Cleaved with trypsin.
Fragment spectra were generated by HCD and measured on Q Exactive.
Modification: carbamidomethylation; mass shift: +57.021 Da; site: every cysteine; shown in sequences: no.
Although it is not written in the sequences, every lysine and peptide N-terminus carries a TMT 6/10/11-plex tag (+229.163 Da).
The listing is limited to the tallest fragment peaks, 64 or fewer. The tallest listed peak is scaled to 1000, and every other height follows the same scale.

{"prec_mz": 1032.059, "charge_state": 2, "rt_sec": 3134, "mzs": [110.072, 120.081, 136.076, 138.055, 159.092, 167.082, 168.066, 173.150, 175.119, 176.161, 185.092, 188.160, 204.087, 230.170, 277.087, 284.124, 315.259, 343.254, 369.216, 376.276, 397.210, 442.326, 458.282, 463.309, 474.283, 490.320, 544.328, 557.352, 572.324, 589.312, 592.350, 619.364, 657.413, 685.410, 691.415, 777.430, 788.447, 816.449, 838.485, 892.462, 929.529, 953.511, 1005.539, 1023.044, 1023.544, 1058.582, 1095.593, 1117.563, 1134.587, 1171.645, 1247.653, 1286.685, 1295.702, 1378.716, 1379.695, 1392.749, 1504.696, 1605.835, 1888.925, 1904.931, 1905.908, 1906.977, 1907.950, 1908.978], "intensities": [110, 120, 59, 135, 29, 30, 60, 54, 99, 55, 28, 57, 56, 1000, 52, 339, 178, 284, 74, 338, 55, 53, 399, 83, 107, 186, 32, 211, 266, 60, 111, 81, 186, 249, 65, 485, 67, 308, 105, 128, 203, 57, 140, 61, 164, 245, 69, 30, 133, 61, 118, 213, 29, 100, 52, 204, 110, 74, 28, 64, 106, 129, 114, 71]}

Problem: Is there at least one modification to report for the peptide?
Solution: Nope.

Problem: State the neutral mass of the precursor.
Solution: Neutral mass = 2 × (m/z − 1.00728) = 2062.103 Da.

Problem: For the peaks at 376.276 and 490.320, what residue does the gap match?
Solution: Measured gap 114.044 versus residue mass 114.043: a match to asparagine (N).

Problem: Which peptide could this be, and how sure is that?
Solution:
1. LDNLMLELDGTENK | 99%

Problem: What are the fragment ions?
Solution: 230.170 [whole tag]; 777.430 [y5]; 458.282 [b2]; 376.276 [y1]; 816.449 [b5]; 343.254 [b1]; 572.324 [b3]; 685.410 [b4]; 1058.582 [b7]; 1286.685 [b9]; 929.529 [b6]; 657.413 [a4]; 490.320 [y2]; 315.259 [a1]; 1023.544 [prec-NH3 2+]; 1005.539 [y7]; 1134.587 [y8]; 892.462 [y6]; 1247.653 [y9]; 1378.716 [y10]; 619.364 [y3]; 1605.835 [y12]; 1023.044 [prec-H2O 2+]; 1171.645 [b8]; 544.328 [a3]; 1117.563 [y8-NH3]

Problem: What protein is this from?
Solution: Gamma-enolase (ENO2, P09104), residues 90 to 103.

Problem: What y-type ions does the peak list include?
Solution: y1, y2, y3, y5, y6, y7, y8, y9, y10 and y12.

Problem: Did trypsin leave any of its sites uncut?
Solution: No.

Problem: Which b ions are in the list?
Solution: b1, b2, b3, b4, b5, b6, b7, b8 and b9.